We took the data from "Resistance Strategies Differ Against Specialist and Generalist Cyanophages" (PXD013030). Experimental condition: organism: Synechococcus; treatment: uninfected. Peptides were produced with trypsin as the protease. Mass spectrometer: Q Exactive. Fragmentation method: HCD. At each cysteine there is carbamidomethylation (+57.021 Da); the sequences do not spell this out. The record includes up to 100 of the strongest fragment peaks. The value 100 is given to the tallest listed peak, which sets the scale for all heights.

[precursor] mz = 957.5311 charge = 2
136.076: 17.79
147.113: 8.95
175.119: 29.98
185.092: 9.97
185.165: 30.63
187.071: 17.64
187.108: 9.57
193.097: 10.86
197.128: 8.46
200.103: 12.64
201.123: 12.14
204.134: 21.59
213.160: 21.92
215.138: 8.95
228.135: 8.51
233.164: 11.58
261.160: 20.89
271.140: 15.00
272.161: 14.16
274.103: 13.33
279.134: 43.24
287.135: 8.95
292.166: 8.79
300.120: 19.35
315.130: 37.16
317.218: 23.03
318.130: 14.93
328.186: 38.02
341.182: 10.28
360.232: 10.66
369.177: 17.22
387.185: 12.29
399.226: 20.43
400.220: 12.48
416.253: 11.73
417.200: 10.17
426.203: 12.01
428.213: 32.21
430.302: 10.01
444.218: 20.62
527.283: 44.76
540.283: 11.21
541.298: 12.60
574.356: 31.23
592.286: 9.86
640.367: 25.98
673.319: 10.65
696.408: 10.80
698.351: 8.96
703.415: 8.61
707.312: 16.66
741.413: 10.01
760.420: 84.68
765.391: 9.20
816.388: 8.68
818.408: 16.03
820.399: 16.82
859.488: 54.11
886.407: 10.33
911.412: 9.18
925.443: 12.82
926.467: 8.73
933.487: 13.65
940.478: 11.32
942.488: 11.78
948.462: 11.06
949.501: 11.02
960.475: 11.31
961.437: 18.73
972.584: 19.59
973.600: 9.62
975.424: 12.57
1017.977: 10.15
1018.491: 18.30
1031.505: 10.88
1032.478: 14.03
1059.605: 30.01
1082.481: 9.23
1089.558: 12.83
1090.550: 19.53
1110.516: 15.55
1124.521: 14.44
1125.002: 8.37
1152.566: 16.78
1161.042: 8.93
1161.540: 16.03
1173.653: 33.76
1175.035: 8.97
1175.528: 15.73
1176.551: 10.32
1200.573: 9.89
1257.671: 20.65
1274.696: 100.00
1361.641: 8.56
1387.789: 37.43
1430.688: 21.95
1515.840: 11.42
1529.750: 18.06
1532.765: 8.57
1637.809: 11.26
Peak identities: no assignments
Ranked matches: no confident match